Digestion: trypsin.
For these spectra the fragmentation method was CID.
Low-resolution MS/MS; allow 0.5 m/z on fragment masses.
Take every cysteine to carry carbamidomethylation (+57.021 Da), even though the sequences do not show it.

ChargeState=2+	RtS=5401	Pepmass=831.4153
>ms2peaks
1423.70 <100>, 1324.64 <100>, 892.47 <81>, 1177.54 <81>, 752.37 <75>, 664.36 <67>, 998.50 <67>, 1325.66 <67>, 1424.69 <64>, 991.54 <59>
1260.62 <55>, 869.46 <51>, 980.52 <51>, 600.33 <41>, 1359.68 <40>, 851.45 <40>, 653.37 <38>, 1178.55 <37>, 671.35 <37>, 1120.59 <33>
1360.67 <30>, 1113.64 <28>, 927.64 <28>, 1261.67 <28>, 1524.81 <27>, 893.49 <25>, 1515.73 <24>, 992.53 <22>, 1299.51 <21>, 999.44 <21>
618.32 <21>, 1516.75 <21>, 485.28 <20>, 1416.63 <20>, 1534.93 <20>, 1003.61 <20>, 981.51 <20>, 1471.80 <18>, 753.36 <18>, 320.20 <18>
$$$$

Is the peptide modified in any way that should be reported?
Yep: oxidation on M11.

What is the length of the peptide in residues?
The peptide has 15 residues.

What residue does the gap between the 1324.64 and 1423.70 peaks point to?
The residue matching the gap of 99.06 is valine (V), residue mass 99.07.

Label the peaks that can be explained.
y6 (664.36), y8 (892.47), y9 (991.54), y10 (1120.59), y11 (1177.54), y12 (1324.64), y13 (1423.70), y14 (1524.81), b4 (485.28), b6 (671.35), b8 (869.46), b9 (998.50), b13 (1416.63), b14 (1515.73), b3-18 (320.20), b6-18 (653.37), b7-18 (752.37), b8-18 (851.45), b9-18 (980.52), b12-18 (1299.51), b7-18 isotope (753.36), y8 isotope (893.49), b9-18 isotope (981.51), y9 isotope (992.53), b9 isotope (999.44), y11 isotope (1178.55), y12 isotope (1325.66), y13 isotope (1424.69), b14 isotope (1516.75)

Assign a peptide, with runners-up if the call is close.
HTVFGEVVEGM[Oxidation]DVVK [almost certain]

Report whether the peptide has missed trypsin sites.
None present.

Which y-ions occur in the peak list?
y6, y8, y9, y10, y11, y12, y13 and y14.

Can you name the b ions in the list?
b4, b6, b8, b9, b13 and b14.

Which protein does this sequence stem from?
Peptidyl-prolyl cis-trans isomerase (B9G79_17425, A0A1Z3NCP2, Bdellovibrio bacteriovorus), residues 171 to 185.